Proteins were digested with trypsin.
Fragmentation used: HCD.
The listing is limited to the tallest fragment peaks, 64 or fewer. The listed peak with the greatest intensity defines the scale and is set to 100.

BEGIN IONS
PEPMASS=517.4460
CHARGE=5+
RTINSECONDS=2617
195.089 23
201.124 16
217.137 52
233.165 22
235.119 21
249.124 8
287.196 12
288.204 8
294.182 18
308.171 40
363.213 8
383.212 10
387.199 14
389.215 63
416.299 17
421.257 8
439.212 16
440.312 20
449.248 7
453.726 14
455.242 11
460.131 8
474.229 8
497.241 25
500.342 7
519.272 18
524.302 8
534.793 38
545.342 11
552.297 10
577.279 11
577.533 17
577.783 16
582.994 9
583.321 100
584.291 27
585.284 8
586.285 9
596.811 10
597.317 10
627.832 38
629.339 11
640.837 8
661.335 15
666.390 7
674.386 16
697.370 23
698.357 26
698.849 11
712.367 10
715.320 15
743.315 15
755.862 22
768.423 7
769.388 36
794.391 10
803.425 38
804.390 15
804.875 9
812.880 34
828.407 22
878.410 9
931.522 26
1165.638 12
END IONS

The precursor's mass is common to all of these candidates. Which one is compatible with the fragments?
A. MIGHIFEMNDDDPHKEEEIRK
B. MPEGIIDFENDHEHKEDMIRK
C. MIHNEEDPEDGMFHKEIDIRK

(A)

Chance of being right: 0.99
Explained peaks:
y3 416.299
y4 545.342
y5 674.386
y6 803.425
y7 931.522
y8^2 534.793
y9 1165.638
y9^2 583.321
y9^3 389.215
y10^2 640.837
y11^2 698.357
y12^2 755.862
y13^2 812.880
y14^2 878.410
b4 439.212
b5 552.297
b7 828.407
a2 217.137
a5 524.302
internal-GH 195.089
internal-PH 235.119
internal-IGH 308.171
internal-PHK 363.213
internal-IGHI 421.257
internal-GHIF 455.242
internal-NDDD 460.131